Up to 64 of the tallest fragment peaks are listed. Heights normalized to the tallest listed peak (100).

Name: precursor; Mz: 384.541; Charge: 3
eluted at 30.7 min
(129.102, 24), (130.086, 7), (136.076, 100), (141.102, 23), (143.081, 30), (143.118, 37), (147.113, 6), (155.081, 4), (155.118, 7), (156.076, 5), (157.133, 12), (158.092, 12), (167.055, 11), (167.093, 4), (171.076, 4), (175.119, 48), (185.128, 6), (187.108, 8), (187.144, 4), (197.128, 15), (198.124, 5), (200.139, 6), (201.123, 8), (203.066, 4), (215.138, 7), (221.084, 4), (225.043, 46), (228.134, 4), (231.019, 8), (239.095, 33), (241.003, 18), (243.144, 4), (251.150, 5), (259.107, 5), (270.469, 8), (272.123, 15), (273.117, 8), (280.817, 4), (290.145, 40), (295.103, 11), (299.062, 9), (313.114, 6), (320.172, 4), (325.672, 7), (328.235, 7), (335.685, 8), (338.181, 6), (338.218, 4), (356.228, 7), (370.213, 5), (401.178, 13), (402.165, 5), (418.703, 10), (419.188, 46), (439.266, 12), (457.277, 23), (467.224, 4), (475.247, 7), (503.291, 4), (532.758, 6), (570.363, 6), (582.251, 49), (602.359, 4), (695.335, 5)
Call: [Carbamidomethyl]-GKITLYEDR (confidence 60%) / GK[Carbamidomethyl]ITLYEDR (confidence 10%)
Too few site-determining ions to place the modification firmly.
Observed mass: 1150.601 Da
Annotated peaks, taking the likeliest candidate: 136.08 (imm. Y), 582.25 (y4), 175.12 (y1), 419.19 (y3), 290.15 (y2), 457.28 (b4), 197.13 (internal-IT-H2O), 401.18 (y3-H2O), 439.27 (b4-H2O), 158.09 (y1-NH3), 273.12 (y2-NH3), 328.24 (a3), 356.23 (b3), 215.14 (internal-IT), 570.36 (b5), 402.17 (y3-NH3), 695.34 (y5), 187.14 (internal-IT-CO), 338.22 (b3-H2O), 243.14 (b2)

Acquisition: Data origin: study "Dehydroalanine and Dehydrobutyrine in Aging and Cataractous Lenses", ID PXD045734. The material is from Homo sapiens. Sample conditions: material: lens fiber cells; extract: urea-insoluble fraction; lens region: inner nucleus. The proteins underwent trypsin digestion. Fragmentation: HCD; instrument: Q Exactive.